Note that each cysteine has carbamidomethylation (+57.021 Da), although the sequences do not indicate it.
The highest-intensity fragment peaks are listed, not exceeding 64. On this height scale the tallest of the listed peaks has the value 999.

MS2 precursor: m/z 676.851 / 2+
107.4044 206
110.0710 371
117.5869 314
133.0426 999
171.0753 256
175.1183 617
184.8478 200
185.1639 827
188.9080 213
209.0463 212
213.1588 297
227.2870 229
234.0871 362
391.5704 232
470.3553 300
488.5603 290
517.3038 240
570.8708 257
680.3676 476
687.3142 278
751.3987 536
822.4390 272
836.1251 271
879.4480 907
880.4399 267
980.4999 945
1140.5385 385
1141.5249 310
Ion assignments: 175.1183 y1, 517.3038 y4, 680.3676 y5, 751.3987 y6, 822.4390 y7, 879.4480 y8, 980.4999 y9, 1140.5385 y10, 213.1588 b2, 185.1639 a2, 133.0426 immonium C(cam)
First choice: VLCTGAAYTIQR [secure]
Intensity explained: 59%; Protein match: Uncharacterized protein (NITMOv2_1331, A0A0K2GA57); Location: 408-419; Species: Nitrospira moscoviensis

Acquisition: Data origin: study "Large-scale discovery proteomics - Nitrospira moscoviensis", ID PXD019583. Species of origin: Nitrospira moscoviensis. Conditions of this sample: run type: fraction series; strain: M-1; genome: NZ_CP011801.1; material: cells; medium: NOB mineral salts medium with nitrite; setting: membrane bioreactor, steady state; extract: soluble protein fraction, high pH reversed-phase fractionated; fraction: high pH fraction 5. Protein cleavage by trypsin. Data acquired on Q Exactive.